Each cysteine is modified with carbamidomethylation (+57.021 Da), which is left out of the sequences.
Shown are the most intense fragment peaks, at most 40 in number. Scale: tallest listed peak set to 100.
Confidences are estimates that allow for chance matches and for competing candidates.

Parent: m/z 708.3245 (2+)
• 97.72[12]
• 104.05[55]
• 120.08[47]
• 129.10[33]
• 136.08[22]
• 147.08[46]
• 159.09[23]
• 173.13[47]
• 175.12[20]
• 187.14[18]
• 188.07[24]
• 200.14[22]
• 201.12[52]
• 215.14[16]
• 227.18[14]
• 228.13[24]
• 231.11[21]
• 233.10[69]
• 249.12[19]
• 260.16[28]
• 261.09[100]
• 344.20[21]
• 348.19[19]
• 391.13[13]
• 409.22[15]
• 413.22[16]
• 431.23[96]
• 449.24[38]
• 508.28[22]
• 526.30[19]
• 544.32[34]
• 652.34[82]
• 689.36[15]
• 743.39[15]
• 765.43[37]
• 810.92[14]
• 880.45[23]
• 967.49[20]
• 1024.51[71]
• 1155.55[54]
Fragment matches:
175.12 y1
409.22 y3
652.34 y6
765.43 y7
880.45 y8
967.49 y9
1024.51 y10
1155.55 y11
261.09 b2
233.10 a2
391.13 internal MGSD
104.05 M immonium
120.08 F immonium
Possible sequences:
1. MEMGSDIGSVFSR (prob. 0.99)
Elemental formula: C58H94N16O21S2
Monoisotopic mass: 1414.6221 Da
Error: +8.7 ppm
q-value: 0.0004
Observed mass: 1414.634 Da
Specificity: one end was not made by the enzyme

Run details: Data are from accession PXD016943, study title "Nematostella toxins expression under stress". The sample was sourced from Nematostella vectensis. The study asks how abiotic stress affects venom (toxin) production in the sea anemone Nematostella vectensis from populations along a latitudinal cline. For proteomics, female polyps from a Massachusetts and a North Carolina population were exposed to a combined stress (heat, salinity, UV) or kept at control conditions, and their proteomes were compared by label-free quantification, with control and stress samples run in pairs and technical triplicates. Conditions of this sample: material: whole polyps (3 females pooled); strain: North Carolina population; treatment: control (20 °C, normal conditions). Digest: trypsin. Measured on Q Exactive (HCD).